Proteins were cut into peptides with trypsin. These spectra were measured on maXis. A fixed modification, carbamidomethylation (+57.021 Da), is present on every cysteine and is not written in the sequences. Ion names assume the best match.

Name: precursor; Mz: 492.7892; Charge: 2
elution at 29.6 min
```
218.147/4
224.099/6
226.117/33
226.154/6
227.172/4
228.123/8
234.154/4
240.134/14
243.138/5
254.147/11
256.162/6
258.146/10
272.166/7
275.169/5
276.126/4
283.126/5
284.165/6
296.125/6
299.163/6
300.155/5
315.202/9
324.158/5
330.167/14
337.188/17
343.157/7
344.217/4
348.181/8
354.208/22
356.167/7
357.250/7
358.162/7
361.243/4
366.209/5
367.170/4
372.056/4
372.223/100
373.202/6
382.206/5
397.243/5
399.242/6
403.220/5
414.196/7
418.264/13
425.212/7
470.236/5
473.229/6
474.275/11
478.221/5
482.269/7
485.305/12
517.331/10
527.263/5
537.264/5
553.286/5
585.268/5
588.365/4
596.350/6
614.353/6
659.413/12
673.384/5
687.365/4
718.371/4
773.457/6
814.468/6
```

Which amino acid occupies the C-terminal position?
Lysine, symbol K.

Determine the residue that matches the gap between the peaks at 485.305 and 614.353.
Spacing 129.048 -> glutamate (E), residue mass 129.043.

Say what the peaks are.
y2 (275.169), y3 (372.223), y4 (485.305), y5 (614.353), y7 (814.468), b3 (258.146), y5-H2O (596.350), y5-NH3(2+) (299.163), b3-H2O (240.134), b5-H2O (482.269), internal-SIE (330.167)

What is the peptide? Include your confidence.
VASIEIPQK - high